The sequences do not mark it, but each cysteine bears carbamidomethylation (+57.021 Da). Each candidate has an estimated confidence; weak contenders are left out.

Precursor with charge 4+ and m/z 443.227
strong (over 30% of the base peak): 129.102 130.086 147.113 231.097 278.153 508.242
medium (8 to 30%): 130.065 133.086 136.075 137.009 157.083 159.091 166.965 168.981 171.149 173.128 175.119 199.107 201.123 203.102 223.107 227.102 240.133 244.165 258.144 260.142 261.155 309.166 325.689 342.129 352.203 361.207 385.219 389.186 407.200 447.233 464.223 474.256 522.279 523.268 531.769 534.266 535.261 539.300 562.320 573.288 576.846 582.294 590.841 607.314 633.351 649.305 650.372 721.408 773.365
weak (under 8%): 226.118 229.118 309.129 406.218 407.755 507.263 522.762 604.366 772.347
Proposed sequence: RVEHKAPEDTVTEMK [99%]
Mods: none
Calculated monoisotopic mass: 1768.8778 Da
Matched intensity: 63%
Bond coverage: 11 of 14
Measured neutral mass: 1768.879 Da
Peak identities: 129.102: y(1)-H2O, 130.086: y(1)-NH3, 147.113: y(1), 173.128: internal-TV-CO, 199.107: internal-PE-CO, 201.123: internal-TV, 203.102: internal-TE-CO, 227.102: internal-PE, 229.118: internal-VE, 231.097: internal-TE, 260.142: y(2)-H2O, 278.153: y(2), 325.689: b(5)^2, 342.129: internal-PED, 352.203: b(6)-H2O^2, 361.207: b(6)^2, 385.219: b(3), 389.186: y(3)-H2O, 407.200: y(3), 474.256: b(8)^2, 508.242: y(4), 522.279: b(4), 522.762: b(9)-H2O^2, 531.769: b(9)^2, 573.288: b(10)-H2O^2, 582.294: b(10)^2, 607.314: y(5), 633.351: b(5)-NH3, 650.372: b(5), 721.408: b(6)

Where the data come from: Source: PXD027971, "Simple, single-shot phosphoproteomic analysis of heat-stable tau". Organisms in this study: Macaca mulatta and Rattus norvegicus. Conditions of this sample: material: dorsolateral prefrontal cortex; time: 25.3 years of age; age group: aged; extract: heat-stable fraction, total lysate (unenriched). Enzymatic digestion was performed using trypsin. Spectra from Q Exactive.